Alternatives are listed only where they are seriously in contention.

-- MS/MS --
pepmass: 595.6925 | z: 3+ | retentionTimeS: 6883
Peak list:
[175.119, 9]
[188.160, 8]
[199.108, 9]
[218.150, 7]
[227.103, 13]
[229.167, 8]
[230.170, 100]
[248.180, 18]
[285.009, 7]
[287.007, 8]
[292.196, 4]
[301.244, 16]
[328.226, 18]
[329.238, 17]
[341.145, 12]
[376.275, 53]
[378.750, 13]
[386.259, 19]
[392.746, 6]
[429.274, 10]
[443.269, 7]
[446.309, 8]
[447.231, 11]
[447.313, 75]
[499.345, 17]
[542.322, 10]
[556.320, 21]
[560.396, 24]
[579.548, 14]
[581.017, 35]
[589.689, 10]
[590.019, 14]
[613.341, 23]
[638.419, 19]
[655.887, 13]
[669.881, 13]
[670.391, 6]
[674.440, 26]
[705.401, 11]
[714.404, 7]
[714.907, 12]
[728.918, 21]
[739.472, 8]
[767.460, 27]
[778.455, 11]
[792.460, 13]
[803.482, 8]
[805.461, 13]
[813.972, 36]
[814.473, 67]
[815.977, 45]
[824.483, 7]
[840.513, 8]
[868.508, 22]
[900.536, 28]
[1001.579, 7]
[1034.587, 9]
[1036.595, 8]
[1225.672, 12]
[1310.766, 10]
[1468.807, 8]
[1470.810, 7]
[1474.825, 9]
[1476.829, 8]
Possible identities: {"(tmt)-VGIRETPENLAK(tmt)": "very strong"}
Error: -0.3 ppm
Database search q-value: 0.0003
Observed mass: 1784.056 Da
Fragment matches: {"230.17": "tag ion", "447.31": "y(2)", "376.28": "y(1)", "900.54": "y(6)", "767.46": "b(5)-NH3", "674.44": "y(4)", "560.40": "y(3)", "613.34": "b(9) 2+", "868.51": "b(6)-NH3", "556.32": "b(8) 2+", "728.92": "y(11) 2+", "386.26": "b(2)", "638.42": "b(4)-NH3", "328.23": "b(4) 2+", "499.35": "b(3)", "329.24": "b(1)", "301.24": "a(1)", "590.02": "p-NH3 3+", "227.10": "int. PE", "669.88": "b(10) 2+", "1225.67": "b(9)", "341.15": "int. PEN", "705.40": "b(11) 2+", "589.69": "p-H2O 3+", "199.11": "int. TP", "803.48": "y(5)", "443.27": "b(6) 2+", "1001.58": "y(7)", "392.75": "b(5) 2+"}

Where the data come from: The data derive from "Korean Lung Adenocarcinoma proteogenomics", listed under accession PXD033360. Sample source (organism): Homo sapiens. Cryo-pulverized tissue lysed in 8 M urea, reduced, alkylated, LysC/trypsin digested, TMT 10-plex labelled, high-pH reversed-phase fractionated (24 fractions), nanoLC C18 50 cm, 180 min gradient, Q Exactive DDA HCD. Sample conditions: material: lung tissue; clinical group: never-smoker lung adenocarcinoma without EGFR or ALK alteration; extract: tryptic peptides, high-pH reversed-phase fraction, global proteome; fraction: 20. Protease for the digest: trypsin. Measured on Q Exactive (HCD).